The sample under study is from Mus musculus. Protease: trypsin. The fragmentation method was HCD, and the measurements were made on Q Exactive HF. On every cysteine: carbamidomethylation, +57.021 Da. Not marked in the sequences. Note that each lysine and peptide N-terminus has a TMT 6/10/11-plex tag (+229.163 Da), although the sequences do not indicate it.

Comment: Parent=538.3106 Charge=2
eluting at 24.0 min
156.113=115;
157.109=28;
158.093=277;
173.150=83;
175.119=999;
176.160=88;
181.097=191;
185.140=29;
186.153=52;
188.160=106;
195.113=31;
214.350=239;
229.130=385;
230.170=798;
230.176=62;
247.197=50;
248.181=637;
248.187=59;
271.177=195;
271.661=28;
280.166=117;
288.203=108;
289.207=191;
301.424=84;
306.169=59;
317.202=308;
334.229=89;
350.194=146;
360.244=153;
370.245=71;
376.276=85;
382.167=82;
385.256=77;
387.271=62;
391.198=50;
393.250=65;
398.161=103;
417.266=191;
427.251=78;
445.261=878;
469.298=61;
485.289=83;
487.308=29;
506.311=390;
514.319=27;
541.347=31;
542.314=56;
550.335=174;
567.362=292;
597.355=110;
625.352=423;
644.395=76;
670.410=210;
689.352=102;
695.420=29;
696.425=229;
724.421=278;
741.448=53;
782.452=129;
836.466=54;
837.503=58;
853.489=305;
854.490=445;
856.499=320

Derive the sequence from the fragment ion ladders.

A neutral mass of 1074.607 Da follows from the precursor at m/z 538.3106 with charge 2+.

From the C-terminus, the y series, with water plus one proton (19.018) as its origin:
y1 175.119: +156.101 = R
y2 288.203: +113.084 = L/I
y3 387.271: +99.068 = V
From the final y ion to the whole peptide (MH+): 688.34 = a gap, left open

From a start of one proton (1.007), the b ions read from the N-terminal end:
b1 317.202: +316.195 = S with the terminal +229.16
b2 445.261: +128.059 = Q
b3 542.314: +97.053 = P
b4 689.352: +147.038 = M(+15.99)
Delta (MH+ - H2O - last b): 368.25 = a gap, left open

The matching peptide is SQPM(ox)VLR; 1074.606 Da is its calculated mass. Note that the steps do not separate L from I.

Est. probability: 99%
Fragment matches: {"175.12": "y1", "445.26": "b2", "230.17": "intact tag", "625.35": "b4-CH4SO", "506.31": "p-CH4SO(2+)", "317.20": "b1", "567.36": "y5-CH4SO", "724.42": "b5-CH4SO", "158.09": "y1-NH3", "271.18": "y2-NH3", "417.27": "a2", "289.21": "a1", "288.20": "y2", "689.35": "b4", "427.25": "b2-H2O", "370.25": "y3-NH3", "387.27": "y3", "837.50": "b6-CH4SO", "542.31": "b3", "695.42": "y6-CH4SO", "157.11": "y1-H2O", "514.32": "a3"}